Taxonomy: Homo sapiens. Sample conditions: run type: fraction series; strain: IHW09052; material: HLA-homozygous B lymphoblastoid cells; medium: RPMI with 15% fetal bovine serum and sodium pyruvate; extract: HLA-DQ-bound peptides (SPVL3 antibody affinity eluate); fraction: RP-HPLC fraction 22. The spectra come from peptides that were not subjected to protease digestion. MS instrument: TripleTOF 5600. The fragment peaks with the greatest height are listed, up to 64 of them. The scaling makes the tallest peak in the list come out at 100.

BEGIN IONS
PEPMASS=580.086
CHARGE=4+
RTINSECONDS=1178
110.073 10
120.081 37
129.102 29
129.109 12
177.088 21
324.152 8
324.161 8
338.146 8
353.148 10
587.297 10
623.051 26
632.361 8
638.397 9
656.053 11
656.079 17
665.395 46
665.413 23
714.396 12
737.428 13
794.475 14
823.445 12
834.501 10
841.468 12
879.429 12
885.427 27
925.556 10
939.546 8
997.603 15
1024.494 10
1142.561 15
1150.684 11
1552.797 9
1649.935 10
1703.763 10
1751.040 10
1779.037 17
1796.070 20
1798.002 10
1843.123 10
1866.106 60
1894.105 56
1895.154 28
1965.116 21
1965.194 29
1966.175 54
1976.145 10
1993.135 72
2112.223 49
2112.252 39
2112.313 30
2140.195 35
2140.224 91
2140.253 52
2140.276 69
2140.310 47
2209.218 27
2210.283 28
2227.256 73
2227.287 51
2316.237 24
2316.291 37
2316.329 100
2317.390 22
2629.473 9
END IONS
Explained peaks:
y2+ +SA 177.088
y3+ +F 324.152
y16++ 939.546
b7+ 794.475
b14++ 834.501
b15+ +Q 1796.070
b17++ +VV 997.603
b17+++ 665.395
b15-NH3+ 1779.037
b17-H2O+ 1976.145
b19-H2O+ 2210.283
immonium F 120.081
Candidate: GPRELLKKFRQARSQVVFSA (probable, 90%)
PTMs: none
Theoretical neutral mass: 2316.3179 Da
Bonds covered: 6 of 19
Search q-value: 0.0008
Protein match: Procollagen-lysine,2-oxoglutarate 5-dioxygenase 1 (PLOD1, Q02809)
Order not shown by the fragments: G1-E4, L5-K7, K8-S14, S19-A20